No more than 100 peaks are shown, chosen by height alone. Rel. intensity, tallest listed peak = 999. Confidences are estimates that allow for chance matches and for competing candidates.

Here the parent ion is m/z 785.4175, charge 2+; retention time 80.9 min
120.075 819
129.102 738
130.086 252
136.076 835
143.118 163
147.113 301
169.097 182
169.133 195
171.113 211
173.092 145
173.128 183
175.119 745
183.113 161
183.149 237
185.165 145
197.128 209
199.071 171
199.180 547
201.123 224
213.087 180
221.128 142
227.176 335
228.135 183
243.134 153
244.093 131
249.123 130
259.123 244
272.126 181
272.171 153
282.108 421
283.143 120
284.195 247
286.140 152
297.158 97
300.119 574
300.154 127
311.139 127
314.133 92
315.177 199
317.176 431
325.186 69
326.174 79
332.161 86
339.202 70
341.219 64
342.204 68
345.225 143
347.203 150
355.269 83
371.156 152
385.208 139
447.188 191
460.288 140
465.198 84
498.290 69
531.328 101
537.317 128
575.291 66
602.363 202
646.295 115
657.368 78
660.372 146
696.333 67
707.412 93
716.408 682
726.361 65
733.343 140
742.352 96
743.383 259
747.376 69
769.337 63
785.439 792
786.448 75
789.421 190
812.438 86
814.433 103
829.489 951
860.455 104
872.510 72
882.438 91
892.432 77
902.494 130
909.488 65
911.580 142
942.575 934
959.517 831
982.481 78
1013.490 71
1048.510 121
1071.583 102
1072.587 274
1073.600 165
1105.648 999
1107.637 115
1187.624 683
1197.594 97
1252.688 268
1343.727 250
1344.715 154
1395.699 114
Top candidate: DTTFYLLNAAIATR
Match probability: 99%
Other possibilities: none in contention
Elemental formula: C71H112N18O22 | Error: +0.4 ppm | Explained intensity: 30% | Bond coverage: 9 of 13 | Protein: Membrane protein (MELA_00894, A0A564ZGP8) | Position in protein: 459-472 | Organism: Candidatus Methylomirabilis | Residues the ladder does not order: D1-F4, A12-T13
Peak identities: 1105.65 is y10, 829.49 is y8, 942.58 is y9, 136.08 is Imm-Y, 175.12 is y1, 716.41 is y7, 300.12 is b3-H2O, 602.36 is y6, 447.19 is b4-H2O, 199.07 is b2-H2O, 347.20 is y3, 460.29 is y4, 1395.70 is b13, 531.33 is y5, 465.20 is b4, 341.22 is internal-LLN

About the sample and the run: Sampled organism(s): Candidatus Methylomirabilis lanthanidiphila. Sample conditions: material: enriched S-layer patches from bioreactor enrichment culture; medium: nitrite mineral medium with methane; extract: S-layer enrichment (SDS boiling, ultracentrifugation). Digest: trypsin. Measured on Q Exactive.